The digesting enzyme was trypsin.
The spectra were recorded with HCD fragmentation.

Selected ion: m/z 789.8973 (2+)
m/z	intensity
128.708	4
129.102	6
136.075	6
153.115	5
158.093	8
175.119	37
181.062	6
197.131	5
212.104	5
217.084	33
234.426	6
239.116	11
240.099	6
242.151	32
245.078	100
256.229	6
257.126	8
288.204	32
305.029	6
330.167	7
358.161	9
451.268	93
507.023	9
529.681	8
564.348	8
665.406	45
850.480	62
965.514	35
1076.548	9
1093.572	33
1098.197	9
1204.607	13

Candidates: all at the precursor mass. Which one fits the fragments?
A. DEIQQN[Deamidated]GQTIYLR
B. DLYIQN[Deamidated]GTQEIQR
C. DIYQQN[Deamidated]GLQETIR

Option A: DEIQQN[Deamidated]GQTIYLR.

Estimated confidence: 99%
Annotation: 175.119 is y1; 288.204 is y2; 451.268 is y3; 564.348 is y4; 665.406 is y5; 850.480 is y7; 965.514 is y8; 1093.572 is y9; 245.078 is b2; 358.161 is b3; 158.093 is y1-17; 1076.548 is y9-17; 1204.607 is y10-17; 217.084 is a2; 330.167 is a3; 242.151 is IQ internal; 257.126 is QQ internal; 136.075 is imm. Y